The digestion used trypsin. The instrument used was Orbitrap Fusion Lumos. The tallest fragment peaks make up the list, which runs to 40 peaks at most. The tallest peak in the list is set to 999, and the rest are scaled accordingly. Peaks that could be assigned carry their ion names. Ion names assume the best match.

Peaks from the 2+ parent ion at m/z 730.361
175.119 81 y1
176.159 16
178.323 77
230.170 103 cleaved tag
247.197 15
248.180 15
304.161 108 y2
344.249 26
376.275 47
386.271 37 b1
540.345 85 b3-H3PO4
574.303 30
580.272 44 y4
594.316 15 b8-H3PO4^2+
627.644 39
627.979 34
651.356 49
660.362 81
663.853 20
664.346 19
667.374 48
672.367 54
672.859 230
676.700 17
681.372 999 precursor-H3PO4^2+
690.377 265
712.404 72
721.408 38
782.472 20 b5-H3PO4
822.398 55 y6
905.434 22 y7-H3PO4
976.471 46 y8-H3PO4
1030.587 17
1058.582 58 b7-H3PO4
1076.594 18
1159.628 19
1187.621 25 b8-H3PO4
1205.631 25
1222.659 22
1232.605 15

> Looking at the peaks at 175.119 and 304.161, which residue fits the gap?
Observed difference: 129.042. Matching residue: glutamate (E). Residue mass: 129.043.

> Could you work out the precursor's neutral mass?
M = (m/z − 1.00728) × 2 = 1458.707 Da.

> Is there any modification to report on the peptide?
Yes, namely a TMT 6/10/11-plex tag on the N-terminus and phosphorylation on T3.

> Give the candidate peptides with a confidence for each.
(+229.16)-RAT(+79.97)LEFEER [99%]

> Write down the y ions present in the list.
y1, y2, y4 and y6.

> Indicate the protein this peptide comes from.
Protein phosphatase Slingshot homolog 2 (Ssh2, Q5SW75), residues 868 to 876.